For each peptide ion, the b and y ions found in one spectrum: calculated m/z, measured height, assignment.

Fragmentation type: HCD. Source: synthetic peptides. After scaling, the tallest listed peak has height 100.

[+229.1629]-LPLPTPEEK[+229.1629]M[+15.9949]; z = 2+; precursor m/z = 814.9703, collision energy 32
343.254	100	b1
439.728	9	y5²⁺
440.307	8	b2
523.311	4	y2
538.778	13	y7²⁺
553.391	33	b3
595.320	1	y8²⁺
643.847	8	y9²⁺
652.354	4	y3
732.447	12	b9²⁺
751.492	15	b5
878.449	19	y5
977.587	3	b7
979.497	3	y6
1076.550	31	y7
1106.630	4	b8
1189.634	2	y8
1286.686	47	y9

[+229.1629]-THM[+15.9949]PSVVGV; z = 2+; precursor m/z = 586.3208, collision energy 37
118.086	4	y1
175.108	11	y2
274.176	7	y3
331.218	5	b1
356.686	7	b4²⁺
400.202	100	b5²⁺
449.736	18	b6²⁺
468.277	45	b2
499.271	4	b7²⁺
527.781	2	b8²⁺
557.329	2	y6
615.312	47	b3
799.397	5	b5
898.465	5	b6

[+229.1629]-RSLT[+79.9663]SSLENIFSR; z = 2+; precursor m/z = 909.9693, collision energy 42
175.119	100	y1
262.151	24	y2
386.271	60	b1
409.219	26	y3
473.303	17	b2
522.303	14	y4
636.346	59	y5
765.389	11	y6
878.473	14	y7
965.505	16	y8
1052.537	35	y9

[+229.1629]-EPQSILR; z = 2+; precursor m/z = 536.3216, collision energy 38
175.119	94	y1
288.203	5	y2
357.219	5	y6²⁺
359.213	83	b1
401.287	4	y3
456.266	4	b2
488.319	6	y4
584.324	19	b3
616.378	3	y5
671.356	54	b4
713.430	100	y6
784.440	34	b5
897.524	16	b6

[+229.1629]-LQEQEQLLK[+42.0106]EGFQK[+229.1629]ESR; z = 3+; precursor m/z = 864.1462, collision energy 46
175.119	39	y1
262.151	58	y2
343.254	100	b1
391.194	9	y3
471.313	83	b2
540.804	2	y7²⁺
600.355	55	b3
728.414	39	b4
748.451	5	y4
857.457	32	b5
876.510	5	y5
985.515	22	b6
1080.600	6	y7
1098.599	5	b7
1100.623	2	b14²⁺
1209.642	5	y8
1211.683	2	b8
1379.748	2	y9
1492.832	2	y10

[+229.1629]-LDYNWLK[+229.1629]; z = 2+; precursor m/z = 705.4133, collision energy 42
343.254	25	b1
376.276	38	y1
458.281	100	b2
489.360	20	y2
621.345	19	b3
675.439	8	y3
735.387	41	b4
789.482	4	y4
921.467	5	b5
952.545	3	y5
1034.551	1	b6
1067.572	2	y6

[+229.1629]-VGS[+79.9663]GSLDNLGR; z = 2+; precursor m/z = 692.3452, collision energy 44
175.119	78	y1
232.140	20	y2
329.239	37	b1
345.224	11	y3
386.260	22	b2
459.267	100	y4
574.294	7	y5
687.378	4	y6
774.410	2	y7
831.432	5	y8

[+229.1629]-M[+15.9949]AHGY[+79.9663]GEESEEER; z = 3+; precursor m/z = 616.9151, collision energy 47
175.119	100	y1
293.154	26	b3²⁺
304.162	73	y2
321.665	16	b4²⁺
377.206	35	b1
433.204	24	y3
448.243	25	b2
471.691	7	b6²⁺
536.212	7	b7²⁺
562.247	13	y4
585.302	5	b3
649.279	45	y5
778.321	26	y6
907.364	8	y7
964.385	27	y8
1264.437	11	y10

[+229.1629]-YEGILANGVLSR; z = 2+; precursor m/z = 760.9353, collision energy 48
175.119	96	y1
262.151	22	y2
375.235	13	y3
393.234	55	b1
474.303	6	y4
522.276	51	b2
531.325	15	y5
579.298	100	b3
645.368	8	y6
692.382	96	b4
716.405	8	y7
805.466	43	b5
829.489	8	y8
876.503	17	b6
942.573	2	y9
990.546	10	b7
999.595	13	y10
1047.567	10	b8
1128.637	5	y11
1346.752	4	b11